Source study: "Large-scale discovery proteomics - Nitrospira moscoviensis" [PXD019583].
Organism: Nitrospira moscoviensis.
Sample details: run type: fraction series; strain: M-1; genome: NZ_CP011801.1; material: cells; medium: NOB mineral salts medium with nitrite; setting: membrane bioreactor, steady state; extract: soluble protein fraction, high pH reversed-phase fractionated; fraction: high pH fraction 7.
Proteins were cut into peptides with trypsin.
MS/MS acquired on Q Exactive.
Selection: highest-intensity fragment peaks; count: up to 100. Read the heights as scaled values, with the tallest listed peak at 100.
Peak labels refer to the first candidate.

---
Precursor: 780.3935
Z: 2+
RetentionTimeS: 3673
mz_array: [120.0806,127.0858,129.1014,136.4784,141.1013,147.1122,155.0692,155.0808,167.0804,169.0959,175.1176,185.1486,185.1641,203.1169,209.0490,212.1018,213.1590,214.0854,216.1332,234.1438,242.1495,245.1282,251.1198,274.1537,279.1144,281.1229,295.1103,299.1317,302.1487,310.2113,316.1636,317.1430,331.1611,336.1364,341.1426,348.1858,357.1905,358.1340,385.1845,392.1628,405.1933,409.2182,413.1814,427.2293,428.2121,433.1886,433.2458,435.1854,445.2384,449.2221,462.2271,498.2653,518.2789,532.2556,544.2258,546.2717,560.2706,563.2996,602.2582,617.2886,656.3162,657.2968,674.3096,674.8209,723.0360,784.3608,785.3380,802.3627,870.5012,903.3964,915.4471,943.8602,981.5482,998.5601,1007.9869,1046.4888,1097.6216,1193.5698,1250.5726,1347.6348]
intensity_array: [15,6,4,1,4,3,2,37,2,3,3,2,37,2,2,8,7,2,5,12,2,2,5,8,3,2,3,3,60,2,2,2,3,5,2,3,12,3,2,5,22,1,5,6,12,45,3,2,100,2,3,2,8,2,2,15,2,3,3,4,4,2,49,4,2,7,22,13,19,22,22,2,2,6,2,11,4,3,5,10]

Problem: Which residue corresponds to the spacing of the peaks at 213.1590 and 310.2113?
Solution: The separation is 97.0523, consistent with proline (P) at residue mass 97.0528.

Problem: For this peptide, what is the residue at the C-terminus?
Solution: Residue: lysine (K).

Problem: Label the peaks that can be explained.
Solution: 147.1122 y1 +K | 234.1438 y2 +S | 348.1858 y3 +N | 445.2384 y4 +P | 560.2706 y5 +D | 617.2886 y6 +G | 674.3096 y7 +G | 802.3627 y8 +Q | 915.4471 y9 +I | 1046.4888 y10 +M | 1193.5698 y11 +F | 1250.5726 y12 +G | 1347.6348 y13 +P | 213.1590 b2 +VI | 310.2113 b3 +P | 129.1014 y1-H2O | 216.1332 y2-H2O | 331.1611 y3-NH3 | 427.2293 y4-H2O | 428.2121 y4-NH3 | 784.3608 y8-H2O | 785.3380 y8-NH3 | 449.2221 y9-H2O^2 | 185.1641 a2 | 127.0858 internal PG-CO | 155.0808 internal PG | 212.1018 internal PN | 242.1495 internal IQ | 251.1198 internal FM-CO | 279.1144 internal FM | 281.1229 internal PNS-H2O | 299.1317 internal PNS | 302.1487 internal PGF | 336.1364 internal GFM | 358.1340 internal QGGD | 433.1886 internal PGFM | 546.2717 internal PGFMI | 120.0806 immonium F

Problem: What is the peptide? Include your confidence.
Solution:
- VIPGFMIQGGDPNSK (prob. 99%)

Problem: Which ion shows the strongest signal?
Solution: m/z 445.2384 is y4: the last 4 residues (PNSK), charge 1+.

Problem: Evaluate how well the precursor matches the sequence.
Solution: The calculated m/z comes out at 780.3980, for an error of -5.7 ppm.